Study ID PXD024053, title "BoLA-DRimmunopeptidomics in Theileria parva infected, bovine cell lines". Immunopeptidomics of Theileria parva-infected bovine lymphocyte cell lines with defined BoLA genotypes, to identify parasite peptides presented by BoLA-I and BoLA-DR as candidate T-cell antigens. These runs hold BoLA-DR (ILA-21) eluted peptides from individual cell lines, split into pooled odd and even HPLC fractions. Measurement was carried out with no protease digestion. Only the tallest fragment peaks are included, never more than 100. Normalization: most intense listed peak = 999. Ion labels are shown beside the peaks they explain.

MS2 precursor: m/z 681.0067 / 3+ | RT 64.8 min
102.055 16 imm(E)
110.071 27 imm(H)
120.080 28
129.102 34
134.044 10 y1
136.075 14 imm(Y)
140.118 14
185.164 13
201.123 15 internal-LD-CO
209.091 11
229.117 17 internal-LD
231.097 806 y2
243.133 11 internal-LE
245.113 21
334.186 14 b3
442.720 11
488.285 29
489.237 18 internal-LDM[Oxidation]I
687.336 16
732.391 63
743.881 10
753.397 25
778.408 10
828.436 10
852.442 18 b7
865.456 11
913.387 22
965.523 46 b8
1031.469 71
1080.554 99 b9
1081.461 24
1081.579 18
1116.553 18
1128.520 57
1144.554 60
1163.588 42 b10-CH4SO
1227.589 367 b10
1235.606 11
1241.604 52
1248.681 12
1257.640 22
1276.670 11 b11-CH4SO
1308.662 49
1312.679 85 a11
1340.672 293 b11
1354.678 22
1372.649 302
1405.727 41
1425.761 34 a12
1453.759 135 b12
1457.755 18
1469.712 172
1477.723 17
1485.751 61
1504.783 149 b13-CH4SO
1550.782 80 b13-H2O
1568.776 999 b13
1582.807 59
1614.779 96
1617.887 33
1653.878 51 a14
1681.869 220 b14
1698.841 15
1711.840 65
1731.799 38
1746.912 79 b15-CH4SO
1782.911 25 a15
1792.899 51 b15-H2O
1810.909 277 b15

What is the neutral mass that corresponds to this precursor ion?
Take the m/z, subtract 1.00728, multiply what remains by 3, and you get 2039.998 Da.

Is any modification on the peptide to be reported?
Yes, oxidation on M10.

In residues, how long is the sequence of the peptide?
17 residues long.

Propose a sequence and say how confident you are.
VPHYRQALDM[Oxidation]ILDLEPD
How sure: very strong, 99%